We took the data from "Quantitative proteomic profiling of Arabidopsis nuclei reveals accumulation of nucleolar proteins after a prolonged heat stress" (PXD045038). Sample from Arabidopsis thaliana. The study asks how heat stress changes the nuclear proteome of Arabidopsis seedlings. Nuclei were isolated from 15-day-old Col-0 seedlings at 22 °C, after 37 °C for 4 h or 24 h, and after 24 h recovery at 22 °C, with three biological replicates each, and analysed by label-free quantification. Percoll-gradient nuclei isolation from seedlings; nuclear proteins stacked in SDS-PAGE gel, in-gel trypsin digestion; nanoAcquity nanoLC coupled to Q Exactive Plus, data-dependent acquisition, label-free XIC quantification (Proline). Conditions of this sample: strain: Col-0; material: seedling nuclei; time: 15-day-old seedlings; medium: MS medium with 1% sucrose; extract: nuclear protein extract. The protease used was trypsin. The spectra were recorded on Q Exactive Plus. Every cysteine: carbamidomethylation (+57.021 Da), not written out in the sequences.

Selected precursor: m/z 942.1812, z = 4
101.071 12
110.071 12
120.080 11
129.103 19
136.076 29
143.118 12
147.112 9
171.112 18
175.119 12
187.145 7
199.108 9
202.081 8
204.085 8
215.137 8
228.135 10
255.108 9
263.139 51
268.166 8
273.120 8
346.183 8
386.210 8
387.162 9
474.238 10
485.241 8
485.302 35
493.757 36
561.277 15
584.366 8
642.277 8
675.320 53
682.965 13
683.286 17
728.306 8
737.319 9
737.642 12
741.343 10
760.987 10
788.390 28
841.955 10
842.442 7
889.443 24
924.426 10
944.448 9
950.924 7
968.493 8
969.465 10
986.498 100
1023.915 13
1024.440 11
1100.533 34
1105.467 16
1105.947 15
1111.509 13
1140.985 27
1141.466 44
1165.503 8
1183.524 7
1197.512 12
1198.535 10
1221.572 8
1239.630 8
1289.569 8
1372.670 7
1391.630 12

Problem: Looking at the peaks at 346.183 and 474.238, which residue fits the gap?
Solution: A gap of 128.055 fits glutamine (Q), residue mass 128.059.

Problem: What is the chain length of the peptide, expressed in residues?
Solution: Residue count: 33.

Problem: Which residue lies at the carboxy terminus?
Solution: That is arginine (R).

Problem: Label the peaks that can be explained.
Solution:
  175.119 y1
  346.183 y3
  474.238 y4
  561.277 y5
  675.320 y6
  788.390 y7
  889.443 y8
  986.498 y9
  493.757 y9^2+
  1100.533 y10
  1372.670 y14
  642.277 b5
  741.343 b6
  1183.524 b10
  1023.915 b16^2+
  682.965 b16^3+
  1105.467 b17^2+
  737.319 b17^3+
  1140.985 b18^2+
  760.987 b18^3+
  1197.512 b19^2+
  968.493 y9-H2O
  969.465 y9-NH3
  485.241 y9-NH3^2+
  1165.503 b10-H2O
  1289.569 b22-NH3^2+
  143.118 int IG-CO
  171.112 int IG
  187.145 int TI-CO
  199.108 int PT
  202.081 int NS
  215.137 int TI
  228.135 int IN
  255.108 int SAN-H2O
  273.120 int SAN
  387.162 int NSQG
  101.071 imm. Q
  110.071 imm. H
  120.080 imm. F
  136.076 imm. Y

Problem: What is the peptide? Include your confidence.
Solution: HGYFHVVNNDYTHWEM[Oxidation]YAIGGSANPTINSQGNR - high